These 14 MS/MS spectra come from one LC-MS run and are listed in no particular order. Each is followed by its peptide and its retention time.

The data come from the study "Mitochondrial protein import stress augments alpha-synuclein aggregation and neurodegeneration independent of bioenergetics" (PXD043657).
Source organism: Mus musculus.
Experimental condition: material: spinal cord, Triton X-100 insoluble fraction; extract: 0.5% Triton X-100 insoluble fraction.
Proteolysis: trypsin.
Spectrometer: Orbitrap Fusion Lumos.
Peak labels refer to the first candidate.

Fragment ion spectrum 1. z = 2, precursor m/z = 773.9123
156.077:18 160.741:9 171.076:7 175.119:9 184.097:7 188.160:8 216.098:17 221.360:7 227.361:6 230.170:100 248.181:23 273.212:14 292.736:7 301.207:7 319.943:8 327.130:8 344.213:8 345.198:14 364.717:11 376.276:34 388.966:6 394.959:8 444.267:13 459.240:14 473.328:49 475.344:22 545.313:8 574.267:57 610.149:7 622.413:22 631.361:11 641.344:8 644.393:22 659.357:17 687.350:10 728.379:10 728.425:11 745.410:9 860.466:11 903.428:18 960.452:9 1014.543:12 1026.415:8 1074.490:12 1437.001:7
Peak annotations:
ion	m/z
cleaved tag	230.170
b1	344.213
y1	376.276
b2	459.240
y2	473.328
b3	574.267
y4	644.393
a4	659.357
b4	687.350
y6	860.466
b6	903.428
b7	960.452
b8	1074.490
Matches:
- (tmt)-NDDITDGNPK(tmt): 99%
Recorded at 50.0 min

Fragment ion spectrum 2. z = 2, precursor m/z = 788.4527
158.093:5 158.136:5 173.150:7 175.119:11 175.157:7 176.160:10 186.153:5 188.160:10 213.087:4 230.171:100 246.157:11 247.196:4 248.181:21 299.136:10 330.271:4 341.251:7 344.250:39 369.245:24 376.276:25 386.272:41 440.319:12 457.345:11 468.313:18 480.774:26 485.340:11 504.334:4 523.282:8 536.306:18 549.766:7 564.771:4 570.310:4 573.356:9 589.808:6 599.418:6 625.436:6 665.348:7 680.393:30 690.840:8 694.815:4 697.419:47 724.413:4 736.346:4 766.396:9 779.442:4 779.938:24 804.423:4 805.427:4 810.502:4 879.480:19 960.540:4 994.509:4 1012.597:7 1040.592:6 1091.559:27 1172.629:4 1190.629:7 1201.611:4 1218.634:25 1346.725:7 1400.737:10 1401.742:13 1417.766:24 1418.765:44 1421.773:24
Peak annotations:
ion	m/z
cleaved tag	230.171
y1	376.276
b1	386.272
a2	457.345
b2-NH3	468.313
b2	485.340
y2	536.306
y3	665.348
b4-NH3	680.393
b4	697.419
y4	766.396
precursor-H2O++	779.442
precursor-NH3++	779.938
b5	810.502
y5	879.480
y6	994.509
a7	1012.597
b7	1040.592
y7	1091.559
y8-H2O	1172.629
y8	1190.629
Matches:
- (tmt)-RVPDITEC(cam)K(tmt): 99%
Recorded at 63.1 min

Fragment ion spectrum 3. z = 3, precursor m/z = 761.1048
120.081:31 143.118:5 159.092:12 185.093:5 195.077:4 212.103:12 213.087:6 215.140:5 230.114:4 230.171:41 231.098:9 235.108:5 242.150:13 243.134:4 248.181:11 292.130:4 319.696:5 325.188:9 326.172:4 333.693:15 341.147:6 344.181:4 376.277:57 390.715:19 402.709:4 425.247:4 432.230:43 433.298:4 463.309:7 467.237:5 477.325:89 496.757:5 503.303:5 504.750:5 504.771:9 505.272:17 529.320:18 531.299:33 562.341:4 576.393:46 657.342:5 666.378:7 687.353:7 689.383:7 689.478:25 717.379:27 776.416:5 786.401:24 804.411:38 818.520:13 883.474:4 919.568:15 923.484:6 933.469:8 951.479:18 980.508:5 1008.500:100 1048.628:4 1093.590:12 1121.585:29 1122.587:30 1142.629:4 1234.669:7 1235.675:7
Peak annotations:
ion	m/z
imm. F	120.081
imm. W	159.092
internal-QT-H2O	212.103
internal-TE-H2O	213.087
internal-EL-CO	215.140
internal-QT	230.114
cleaved tag	230.171
internal-TE	231.098
internal-SF	235.108
internal-LQ	242.150
internal-EL	243.134
internal-SFG	292.130
internal-TEL-H2O	326.172
internal-TEL	344.181
y1	376.277
b2	432.230
y2	477.325
a3	503.303
b3	531.299
y3	576.393
a4	689.383
y4	689.478
b4	717.379
a5	776.416
b5-H2O	786.401
b5	804.411
y5	818.520
y6	919.568
a6	923.484
b6-H2O	933.469
b6	951.479
a7	980.508
b7	1008.500
a8	1093.590
b8	1121.585
b8 M+1	1122.587
b9	1234.669
b9 M+1	1235.675
Matches:
- (tmt)-SDVWSFGILQTELVTK(tmt): 99%
Recorded at 128.3 min

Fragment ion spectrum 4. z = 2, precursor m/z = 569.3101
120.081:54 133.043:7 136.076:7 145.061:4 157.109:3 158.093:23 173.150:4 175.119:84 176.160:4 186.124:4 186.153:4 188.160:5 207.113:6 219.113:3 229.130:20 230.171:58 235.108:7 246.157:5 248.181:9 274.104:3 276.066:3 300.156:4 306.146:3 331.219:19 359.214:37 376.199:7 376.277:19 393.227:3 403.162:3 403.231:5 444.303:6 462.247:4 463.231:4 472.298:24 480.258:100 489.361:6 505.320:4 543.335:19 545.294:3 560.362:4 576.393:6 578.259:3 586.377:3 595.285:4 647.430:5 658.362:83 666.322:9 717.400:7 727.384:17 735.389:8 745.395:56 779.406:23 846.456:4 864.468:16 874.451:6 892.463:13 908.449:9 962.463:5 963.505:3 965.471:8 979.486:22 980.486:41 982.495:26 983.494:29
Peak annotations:
ion	m/z
imm. F	120.081
y1-H2O	157.109
y1-NH3	158.093
y1	175.119
internal-SF-CO	207.113
internal-FA	219.113
y2-NH3	229.130
cleaved tag	230.171
internal-SF	235.108
y2	246.157
internal-ADS	274.104
internal-LAD	300.156
internal-SFA	306.146
a1	331.219
b1	359.214
y3-NH3	376.199
y3	393.227
a2	444.303
y4-H2O	462.247
y4-NH3	463.231
b2	472.298
y4	480.258
b3	543.335
y5-NH3	578.259
y5	595.285
b4	658.362
y6	666.322
a5	717.400
b5-H2O	727.384
b5	745.395
y7	779.406
a6	864.468
b6-H2O	874.451
b6	892.463
b7	963.505
Matches:
- (tmt)-ELADSFAR: 99%
Recorded at 64.3 min

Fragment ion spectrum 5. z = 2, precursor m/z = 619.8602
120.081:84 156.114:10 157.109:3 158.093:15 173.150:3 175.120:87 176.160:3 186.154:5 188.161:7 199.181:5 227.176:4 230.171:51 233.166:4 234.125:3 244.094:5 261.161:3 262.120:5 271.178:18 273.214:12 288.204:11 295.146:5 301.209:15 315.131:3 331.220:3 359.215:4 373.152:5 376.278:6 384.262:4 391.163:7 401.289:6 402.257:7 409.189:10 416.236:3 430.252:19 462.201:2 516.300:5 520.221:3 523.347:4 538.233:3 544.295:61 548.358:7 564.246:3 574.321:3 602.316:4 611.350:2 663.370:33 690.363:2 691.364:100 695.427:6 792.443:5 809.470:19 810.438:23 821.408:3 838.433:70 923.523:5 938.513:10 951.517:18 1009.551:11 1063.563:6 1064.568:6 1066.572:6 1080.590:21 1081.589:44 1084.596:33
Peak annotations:
ion	m/z
imm. F	120.081
y1-H2O	157.109
y1-NH3	158.093
y1	175.120
internal-IL-CO	199.181
internal-IL	227.176
cleaved tag	230.171
internal-FI-CO	233.166
internal-NF-CO	234.125
internal-EN	244.094
internal-FI	261.161
internal-NF	262.120
y2-NH3	271.178
a1	273.214
y2	288.204
internal-FF	295.146
b1	301.209
internal-ENF-H2O	373.152
y3-NH3	384.262
internal-ENF	391.163
y3	401.289
a2	402.257
internal-NFF	409.189
b2	430.252
a3	516.300
internal-ENFF	538.233
b3	544.295
y4	548.358
precursor-NH3++	611.350
a4	663.370
b4	691.364
y5	695.427
y6-NH3	792.443
y6	809.470
a5	810.438
b5-NH3	821.408
b5	838.433
a6	923.523
y7	938.513
b6	951.517
Matches:
- (tmt)-AENFFILR: 99%
Recorded at 93.5 min

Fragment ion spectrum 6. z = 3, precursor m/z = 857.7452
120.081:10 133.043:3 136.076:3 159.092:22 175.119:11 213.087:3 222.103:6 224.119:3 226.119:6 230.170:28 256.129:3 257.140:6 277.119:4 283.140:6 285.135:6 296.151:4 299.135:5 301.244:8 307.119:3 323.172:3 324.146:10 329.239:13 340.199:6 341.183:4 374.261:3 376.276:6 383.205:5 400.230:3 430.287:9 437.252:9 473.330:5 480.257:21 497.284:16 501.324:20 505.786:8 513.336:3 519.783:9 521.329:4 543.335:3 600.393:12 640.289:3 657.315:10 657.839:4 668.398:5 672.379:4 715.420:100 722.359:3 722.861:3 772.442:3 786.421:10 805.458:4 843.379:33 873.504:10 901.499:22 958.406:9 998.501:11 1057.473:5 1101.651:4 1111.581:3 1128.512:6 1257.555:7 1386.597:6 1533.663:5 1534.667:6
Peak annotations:
ion	m/z
imm. F	120.081
imm. C(cam)	133.043
imm. W	159.092
y1	175.119
internal-PQ	226.119
cleaved tag	230.170
internal-HF-CO	257.140
internal-FE	277.119
internal-HF	285.135
internal-WH-CO	296.151
a1	301.244
internal-PPQ	323.172
internal-WH	324.146
b1	329.239
y3-NH3	383.205
y3	400.230
b2	430.287
a3	473.330
y4-NH3	480.257
y4	497.284
b3	501.324
b7++	519.783
b4	600.393
y5-NH3	640.289
y5	657.315
b9++	657.839
b5	715.420
b10++	722.359
b10++ M+1	722.861
y7	843.379
a6	873.504
b6	901.499
y8	958.406
y9	1057.473
y10	1128.512
y11	1257.555
y12	1386.597
y13	1533.663
y13 M+1	1534.667
Matches:
- (tmt)-VTAVDWHFEEAVDGEC(cam)PPQR: 99%
Recorded at 95.7 min

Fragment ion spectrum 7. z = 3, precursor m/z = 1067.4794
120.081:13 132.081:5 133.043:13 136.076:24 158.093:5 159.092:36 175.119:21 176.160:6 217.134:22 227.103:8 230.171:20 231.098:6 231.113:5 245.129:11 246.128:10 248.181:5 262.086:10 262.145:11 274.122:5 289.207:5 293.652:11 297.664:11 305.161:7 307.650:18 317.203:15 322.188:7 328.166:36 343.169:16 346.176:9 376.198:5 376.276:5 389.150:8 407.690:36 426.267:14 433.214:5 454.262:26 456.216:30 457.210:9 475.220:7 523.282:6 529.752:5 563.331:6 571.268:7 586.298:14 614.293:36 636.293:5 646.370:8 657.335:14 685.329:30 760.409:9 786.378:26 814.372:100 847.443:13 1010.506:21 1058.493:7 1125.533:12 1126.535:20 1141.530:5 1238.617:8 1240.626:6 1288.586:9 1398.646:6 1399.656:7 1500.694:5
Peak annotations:
ion	m/z
imm. F	120.081
imm. C(cam)	133.043
imm. Y	136.076
y1-NH3	158.093
imm. W	159.092
y1	175.119
internal-PF-CO	217.134
internal-EP	227.103
cleaved tag	230.171
internal-TE	231.098
internal-PF	245.129
internal-C(cam)L-CO	246.128
internal-TC(cam)	262.086
internal-C(cam)L	274.122
a1	289.207
y2-NH3	305.161
b3++	307.650
b1	317.203
y2	322.188
internal-PFT-H2O	328.166
b4++	343.169
internal-PFT	346.176
internal-C(cam)LD	389.150
b5++	407.690
a2	426.267
b2	454.262
b6++	456.216
internal-EPFT	475.220
b7++	529.752
y4	563.331
b8-H2O++	571.268
a3	586.298
b3	614.293
y5-CH4SO	646.370
a4	657.335
b4	685.329
y6-CH4SO	760.409
a5	786.378
b5	814.372
y7-CH4SO	847.443
y8-CH4SO	1010.506
b7	1058.493
y9-CH4SO	1125.533
b8-H2O	1141.530
y10-CH4SO	1238.617
b9	1288.586
y11-CH4SO	1398.646
y11-CH4SO M+1	1399.656
Matches:
- (tmt)-SHC(cam)AEPFTEYWTC(cam)LDYSNM(ox)QLFR: 98%
Recorded at 113.5 min

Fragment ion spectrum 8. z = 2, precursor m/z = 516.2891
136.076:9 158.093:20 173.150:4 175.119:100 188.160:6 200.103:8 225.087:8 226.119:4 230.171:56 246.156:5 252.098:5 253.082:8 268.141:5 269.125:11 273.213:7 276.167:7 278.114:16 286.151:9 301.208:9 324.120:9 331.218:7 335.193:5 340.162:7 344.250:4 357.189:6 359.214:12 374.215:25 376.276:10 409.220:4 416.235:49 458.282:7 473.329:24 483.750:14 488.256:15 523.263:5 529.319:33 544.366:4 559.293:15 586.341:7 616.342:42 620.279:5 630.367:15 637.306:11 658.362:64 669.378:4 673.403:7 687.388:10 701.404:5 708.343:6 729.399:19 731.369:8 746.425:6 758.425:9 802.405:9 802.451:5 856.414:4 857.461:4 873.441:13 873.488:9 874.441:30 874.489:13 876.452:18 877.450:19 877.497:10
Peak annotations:
ion	m/z
y1-NH3	158.093
y1	175.119
internal-AQ	200.103
cleaved tag	230.171
a1	273.213
y2-NH3	286.151
b1	301.208
y3-NH3	357.189
y3	374.215
b2	416.235
b3	529.319
y5	616.342
a4	630.367
b4	658.362
a5	701.404
b5	729.399
y6	731.369
b6	857.461
Matches:
- (tmt)-ADLEAQR: 98%
Another precursor seems to contribute: (tmt)-EVQTAVR (2+, m/z 516.31): b2 458.282, b3 586.341, y6 673.403, b4 687.388, b5 758.425
Recorded at 27.9 min

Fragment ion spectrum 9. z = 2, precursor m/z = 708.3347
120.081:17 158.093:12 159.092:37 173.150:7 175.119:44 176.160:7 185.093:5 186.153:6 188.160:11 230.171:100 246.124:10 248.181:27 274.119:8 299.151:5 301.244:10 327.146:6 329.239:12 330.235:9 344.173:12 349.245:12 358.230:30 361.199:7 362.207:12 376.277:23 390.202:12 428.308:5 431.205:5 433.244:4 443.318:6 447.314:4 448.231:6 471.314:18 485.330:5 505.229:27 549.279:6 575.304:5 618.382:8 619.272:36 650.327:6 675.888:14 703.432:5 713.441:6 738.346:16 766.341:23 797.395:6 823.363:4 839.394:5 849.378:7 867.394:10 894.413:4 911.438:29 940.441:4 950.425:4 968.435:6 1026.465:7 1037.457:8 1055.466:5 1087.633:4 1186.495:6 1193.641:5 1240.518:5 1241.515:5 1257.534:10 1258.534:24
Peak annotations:
ion	m/z
imm. F	120.081
y1-NH3	158.093
imm. W	159.092
y1	175.119
cleaved tag	230.171
internal-SW-CO	246.124
internal-SW	274.119
y2-NH3	344.173
y2	361.199
a1	362.207
b1	390.202
y3-NH3	431.205
y3	448.231
b2	505.229
y4	549.279
b3	619.272
y5	650.327
a4	738.346
b4	766.341
y6	797.395
a5	839.394
b5-H2O	849.378
b5	867.394
y7-NH3	894.413
y7	911.438
a6	940.441
b6-H2O	950.425
b6	968.435
y8	1026.465
b7-H2O	1037.457
b7	1055.466
Matches:
- (tmt)-C(cam)DNFTTSWR: 99%
Recorded at 72.8 min

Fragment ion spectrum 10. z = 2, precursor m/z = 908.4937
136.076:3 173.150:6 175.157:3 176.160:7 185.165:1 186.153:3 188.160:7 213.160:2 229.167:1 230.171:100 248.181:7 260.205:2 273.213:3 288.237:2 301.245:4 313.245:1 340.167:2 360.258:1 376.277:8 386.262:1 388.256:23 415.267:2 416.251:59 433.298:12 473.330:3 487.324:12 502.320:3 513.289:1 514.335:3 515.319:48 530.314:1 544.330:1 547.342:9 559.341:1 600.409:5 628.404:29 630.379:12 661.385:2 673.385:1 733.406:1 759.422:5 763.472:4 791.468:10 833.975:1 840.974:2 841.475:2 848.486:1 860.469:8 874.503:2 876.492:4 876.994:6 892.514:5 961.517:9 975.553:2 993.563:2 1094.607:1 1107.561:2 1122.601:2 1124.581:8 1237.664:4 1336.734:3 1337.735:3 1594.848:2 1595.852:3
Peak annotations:
ion	m/z
imm. Y	136.076
internal-VI-CO	185.165
internal-VI	213.160
cleaved tag	230.171
y1	376.277
a1	388.256
b1	416.251
y2	433.298
a2	487.324
b2	515.319
y3-NH3	530.314
y3	547.342
a3	600.409
b3	628.404
y4-CH4SO	630.379
y5-CH4SO	759.422
a4	763.472
b4	791.468
y6-CH4SO	860.469
b5-H2O	874.503
precursor-CH4SO++	876.492
precursor-CH4SO++ M+1	876.994
b5	892.514
y7-CH4SO	961.517
b6-H2O	975.553
b6	993.563
a7	1094.607
b7	1122.601
y8-CH4SO	1124.581
y9-CH4SO	1237.664
y10-CH4SO	1336.734
y10-CH4SO M+1	1337.735
Matches:
- (tmt)-WVIYTTEM(ox)NGK(tmt): 99%
Recorded at 88.0 min

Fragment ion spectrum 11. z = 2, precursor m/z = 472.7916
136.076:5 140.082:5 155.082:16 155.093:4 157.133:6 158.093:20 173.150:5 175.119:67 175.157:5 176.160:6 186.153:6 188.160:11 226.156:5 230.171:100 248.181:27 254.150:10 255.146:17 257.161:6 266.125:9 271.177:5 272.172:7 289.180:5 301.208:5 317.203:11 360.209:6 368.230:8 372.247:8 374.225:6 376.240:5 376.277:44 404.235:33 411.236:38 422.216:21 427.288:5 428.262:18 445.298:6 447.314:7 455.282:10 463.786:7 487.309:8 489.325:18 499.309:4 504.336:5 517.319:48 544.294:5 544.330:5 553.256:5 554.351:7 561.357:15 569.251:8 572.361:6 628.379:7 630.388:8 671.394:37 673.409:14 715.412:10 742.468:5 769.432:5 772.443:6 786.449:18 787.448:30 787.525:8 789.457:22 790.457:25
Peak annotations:
ion	m/z
y1-NH3	158.093
y1	175.119
cleaved tag	230.171
internal-PGV	254.150
y2-NH3	257.161
y5++	271.177
b1	317.203
a2	376.240
b2	404.235
y4-NH3	411.236
y4	428.262
precursor-H2O++	463.786
a3	489.325
b3-H2O	499.309
b3	517.319
y6	628.379
b5	671.394
Matches:
- (tmt)-SSLPGVR: 98%
Recorded at 42.7 min

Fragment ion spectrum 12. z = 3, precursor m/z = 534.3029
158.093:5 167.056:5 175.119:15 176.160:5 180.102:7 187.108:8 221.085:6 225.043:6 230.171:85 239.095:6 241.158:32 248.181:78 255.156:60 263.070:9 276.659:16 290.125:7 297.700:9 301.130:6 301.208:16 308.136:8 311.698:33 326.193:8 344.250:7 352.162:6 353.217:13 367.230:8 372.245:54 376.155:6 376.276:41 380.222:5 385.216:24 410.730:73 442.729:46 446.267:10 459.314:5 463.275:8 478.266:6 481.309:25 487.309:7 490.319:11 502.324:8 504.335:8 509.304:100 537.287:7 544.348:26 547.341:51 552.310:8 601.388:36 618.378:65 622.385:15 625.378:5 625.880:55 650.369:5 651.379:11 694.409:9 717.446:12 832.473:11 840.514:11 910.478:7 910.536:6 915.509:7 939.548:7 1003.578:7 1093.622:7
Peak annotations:
ion	m/z
cleaved tag	230.171
b3++	255.156
internal-M(ox)D	263.070
b1	301.208
b4++	311.698
a2	344.250
b2	372.245
internal-LM(ox)D	376.155
y1	376.276
b5++	385.216
b6++	442.729
a3	481.309
y2	490.319
b3	509.304
y3	547.341
y4	618.378
b4	622.385
y5	717.446
y6	832.473
y7-CH4SO	915.509
Matches:
- (tmt)-AAHLM(ox)DVAGNK(tmt): 99%
Recorded at 49.8 min

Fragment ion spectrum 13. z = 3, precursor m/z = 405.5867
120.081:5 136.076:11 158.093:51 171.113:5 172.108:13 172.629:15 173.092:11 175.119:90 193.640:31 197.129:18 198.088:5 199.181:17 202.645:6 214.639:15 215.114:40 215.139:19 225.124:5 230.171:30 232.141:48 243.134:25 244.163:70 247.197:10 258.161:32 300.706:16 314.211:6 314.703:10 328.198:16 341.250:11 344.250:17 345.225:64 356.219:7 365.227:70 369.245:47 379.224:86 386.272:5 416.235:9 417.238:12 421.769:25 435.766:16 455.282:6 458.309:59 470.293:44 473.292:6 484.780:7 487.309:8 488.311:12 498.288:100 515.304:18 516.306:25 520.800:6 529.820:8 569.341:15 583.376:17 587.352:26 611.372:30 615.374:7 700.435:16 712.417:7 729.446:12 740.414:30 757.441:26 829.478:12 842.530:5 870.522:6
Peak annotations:
ion	m/z
y1-NH3	158.093
internal-LG	171.113
y1	175.119
b1++	193.640
y2-NH3	215.114
internal-EL-CO	215.139
internal-EL-H2O	225.124
cleaved tag	230.171
y2	232.141
internal-EL	243.134
b2++	258.161
b3++	314.703
y3-NH3	328.198
y3	345.225
internal-LEL	356.219
b4++	379.224
b1	386.272
b5++	435.766
y4	458.309
b2-NH3	498.288
y5-H2O	569.341
y5	587.352
b3-NH3	611.372
y6	700.435
a4	729.446
b4-NH3	740.414
b4	757.441
y7	829.478
a5	842.530
b5	870.522
Matches:
- (tmt)-RELELLGR: 99%
Recorded at 69.2 min

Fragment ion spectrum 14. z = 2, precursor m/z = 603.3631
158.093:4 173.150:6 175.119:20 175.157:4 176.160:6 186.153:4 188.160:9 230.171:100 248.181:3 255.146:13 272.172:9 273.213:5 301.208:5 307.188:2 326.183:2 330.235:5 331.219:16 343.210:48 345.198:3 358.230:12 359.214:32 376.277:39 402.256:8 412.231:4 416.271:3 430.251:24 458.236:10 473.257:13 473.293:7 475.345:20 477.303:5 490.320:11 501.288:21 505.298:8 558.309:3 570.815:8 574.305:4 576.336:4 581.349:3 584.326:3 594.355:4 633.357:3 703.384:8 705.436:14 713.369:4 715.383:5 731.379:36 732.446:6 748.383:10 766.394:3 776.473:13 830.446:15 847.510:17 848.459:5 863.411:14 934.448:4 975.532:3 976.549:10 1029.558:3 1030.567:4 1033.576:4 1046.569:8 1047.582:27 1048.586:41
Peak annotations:
ion	m/z
cleaved tag	230.171
a1	331.219
b1	359.214
y1	376.277
a2	402.256
b2	430.251
a3	473.293
y2	475.345
b3	501.288
b4-H2O	584.326
precursor-H2O++	594.355
a5	703.384
y4	705.436
b5-H2O	713.369
b5	731.379
y5	776.473
b6	830.446
y6	847.510
Matches:
- (tmt)-EAATEVK(tmt): 95%
Recorded at 41.8 min